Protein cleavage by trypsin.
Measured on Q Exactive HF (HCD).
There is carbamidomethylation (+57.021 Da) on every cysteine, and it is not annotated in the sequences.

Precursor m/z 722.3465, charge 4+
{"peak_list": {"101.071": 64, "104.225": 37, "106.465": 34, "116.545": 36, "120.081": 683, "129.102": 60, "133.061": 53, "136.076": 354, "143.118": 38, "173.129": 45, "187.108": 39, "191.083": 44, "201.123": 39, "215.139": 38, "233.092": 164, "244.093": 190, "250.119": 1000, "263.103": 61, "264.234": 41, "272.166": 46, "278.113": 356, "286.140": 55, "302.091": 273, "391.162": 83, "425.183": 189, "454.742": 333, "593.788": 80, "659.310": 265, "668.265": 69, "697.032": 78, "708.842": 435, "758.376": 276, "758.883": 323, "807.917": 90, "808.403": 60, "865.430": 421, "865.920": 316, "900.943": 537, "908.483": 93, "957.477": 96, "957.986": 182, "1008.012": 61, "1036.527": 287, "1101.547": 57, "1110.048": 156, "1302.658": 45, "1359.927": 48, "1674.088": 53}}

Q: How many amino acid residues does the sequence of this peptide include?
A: 24 residues in total.

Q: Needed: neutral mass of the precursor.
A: Mass (neutral) 2885.357 Da, computed as (m/z − 1.00728) × 4.

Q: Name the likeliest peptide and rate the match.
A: NYFDQFGTIADVVVMYDHNTQRPR
P(correct): 99%

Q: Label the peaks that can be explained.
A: 908.483 -> y7; 454.742 -> y7²⁺; 593.788 -> y9²⁺; 659.310 -> y10²⁺; 708.842 -> y11²⁺; 758.376 -> y12²⁺; 807.917 -> y13²⁺; 865.430 -> y14²⁺; 900.943 -> y15²⁺; 957.477 -> y16²⁺; 1008.012 -> y17²⁺; 1036.527 -> y18²⁺; 1110.048 -> y19²⁺; 278.113 -> b2; 425.183 -> b3; 668.265 -> b5; 1101.547 -> y19-NH3²⁺; 250.119 -> a2; 215.139 -> int(TI); 244.093 -> int(DQ); 263.103 -> int(FD); 286.140 -> int(ADV); 391.162 -> int(FDQ); 101.071 -> Q immonium; 120.081 -> F immonium; 136.076 -> Y immonium; 758.883 -> y12²⁺ isotope; 957.986 -> y16²⁺ isotope